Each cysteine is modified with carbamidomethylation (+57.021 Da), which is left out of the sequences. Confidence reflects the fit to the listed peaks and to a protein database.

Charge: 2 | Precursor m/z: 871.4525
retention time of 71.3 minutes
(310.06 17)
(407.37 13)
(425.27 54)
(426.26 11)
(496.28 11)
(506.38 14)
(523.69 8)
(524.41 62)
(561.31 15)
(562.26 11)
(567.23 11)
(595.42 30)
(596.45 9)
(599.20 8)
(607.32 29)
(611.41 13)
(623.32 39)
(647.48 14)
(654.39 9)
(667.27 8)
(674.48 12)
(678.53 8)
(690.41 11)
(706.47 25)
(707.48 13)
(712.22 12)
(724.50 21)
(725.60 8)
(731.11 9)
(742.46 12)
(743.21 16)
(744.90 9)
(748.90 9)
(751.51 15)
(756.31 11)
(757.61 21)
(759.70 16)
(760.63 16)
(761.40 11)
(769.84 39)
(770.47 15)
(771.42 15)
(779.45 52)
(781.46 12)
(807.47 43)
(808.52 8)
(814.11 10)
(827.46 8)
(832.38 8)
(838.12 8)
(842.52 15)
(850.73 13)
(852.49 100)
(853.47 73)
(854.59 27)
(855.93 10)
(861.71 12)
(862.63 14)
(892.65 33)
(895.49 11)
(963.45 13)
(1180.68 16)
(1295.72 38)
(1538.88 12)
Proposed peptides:
  (-17.03)-QGIREVILCKDQDGK | almost certain
PTMs: cyclisation to pyroglutamate on the N-terminus; Theoretical neutral mass: 1740.8829 Da; Explained intensity: 21%; Cleavages seen: 8 of 14; Measured neutral mass: 1740.890 Da
Assignments:
(310.06 17) <n/a>
(407.37 13) <n/a>
(425.27 54) <n/a>
(426.26 11) <n/a>
(496.28 11) <n/a>
(506.38 14) <n/a>
(523.69 8) <n/a>
(524.41 62) <n/a>
(561.31 15) <n/a>
(562.26 11) <n/a>
(567.23 11) <b5>
(595.42 30) <n/a>
(596.45 9) <n/a>
(599.20 8) <n/a>
(607.32 29) <n/a>
(611.41 13) <n/a>
(623.32 39) <n/a>
(647.48 14) <n/a>
(654.39 9) <n/a>
(667.27 8) <n/a>
(674.48 12) <n/a>
(678.53 8) <n/a>
(690.41 11) <y6>
(706.47 25) <n/a>
(707.48 13) <n/a>
(712.22 12) <n/a>
(724.50 21) <n/a>
(725.60 8) <n/a>
(731.11 9) <y12++>
(742.46 12) <n/a>
(743.21 16) <n/a>
(744.90 9) <n/a>
(748.90 9) <n/a>
(751.51 15) <n/a>
(756.31 11) <n/a>
(757.61 21) <n/a>
(759.70 16) <n/a>
(760.63 16) <n/a>
(761.40 11) <n/a>
(769.84 39) <b13++>
(770.47 15) <n/a>
(771.42 15) <n/a>
(779.45 52) <b7>
(781.46 12) <n/a>
(807.47 43) <n/a>
(808.52 8) <n/a>
(814.11 10) <n/a>
(827.46 8) <n/a>
(832.38 8) <y7-H2O>
(838.12 8) <n/a>
(842.52 15) <n/a>
(850.73 13) <n/a>
(852.49 100) <n/a>
(853.47 73) <n/a>
(854.59 27) <n/a>
(855.93 10) <n/a>
(861.71 12) <n/a>
(862.63 14) <parent-H2O++>
(892.65 33) <b8>
(895.49 11) <n/a>
(963.45 13) <y8>
(1180.68 16) <b10>
(1295.72 38) <b11>
(1538.88 12) <b13>

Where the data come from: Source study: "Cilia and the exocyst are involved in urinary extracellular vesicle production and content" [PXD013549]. Sample organism: Canis lupus familiaris. Protein cleavage by trypsin. MS used: LTQ Orbitrap Elite. Fragment m/z values are accurate only to about 0.5.